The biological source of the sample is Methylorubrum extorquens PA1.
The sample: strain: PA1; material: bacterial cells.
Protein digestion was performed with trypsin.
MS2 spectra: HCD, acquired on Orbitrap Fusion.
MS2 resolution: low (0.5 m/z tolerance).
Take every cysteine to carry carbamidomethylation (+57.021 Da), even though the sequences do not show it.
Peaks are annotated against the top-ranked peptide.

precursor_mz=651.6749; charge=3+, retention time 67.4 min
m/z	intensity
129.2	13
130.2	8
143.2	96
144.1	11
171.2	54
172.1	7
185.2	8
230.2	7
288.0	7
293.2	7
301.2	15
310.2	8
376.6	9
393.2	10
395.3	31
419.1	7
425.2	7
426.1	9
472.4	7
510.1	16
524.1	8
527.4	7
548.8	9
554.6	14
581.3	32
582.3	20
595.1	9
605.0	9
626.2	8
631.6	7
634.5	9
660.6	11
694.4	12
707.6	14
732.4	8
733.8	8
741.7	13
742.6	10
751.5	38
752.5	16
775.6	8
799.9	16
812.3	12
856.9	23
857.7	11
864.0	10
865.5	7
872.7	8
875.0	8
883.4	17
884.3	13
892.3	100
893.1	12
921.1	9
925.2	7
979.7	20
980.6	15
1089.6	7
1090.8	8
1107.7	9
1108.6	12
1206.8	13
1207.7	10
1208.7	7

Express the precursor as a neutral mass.
From (m/z − 1.00728) × 3 we get 1952.003 Da.

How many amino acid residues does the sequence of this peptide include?
It contains 18 residues.

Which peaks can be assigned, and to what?
143.2: a2+ | 171.2: b2+ | 376.6: y7++ | 395.3: y3+ | 510.1: y4+ | 554.6: y10++ | 581.3: y5+ | 595.1: y16+++ or y11-H2O++ | 634.5: b6+ | 660.6: y12++ | 694.4: y6+ | 751.5: y7+ | 752.5: y7+ isotope | 799.9: y14++ | 856.9: y15++ | 892.3: y16++ | 979.7: y9+ | 980.6: y9+ isotope | 1089.6: b10+ | 1107.7: y10+ | 1206.8: y11+ | 1207.7: y11+ isotope

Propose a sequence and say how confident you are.
AVANDYIVKDIGLADYGR
Match probability: 0.99

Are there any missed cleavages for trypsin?
The chain stayed uncut after K9, which makes 1.

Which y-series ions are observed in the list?
y3, y4, y5, y6, y7, y9, y10, y11, y12, y14, y15 and y16.

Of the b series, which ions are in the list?
b2, b6 and b10.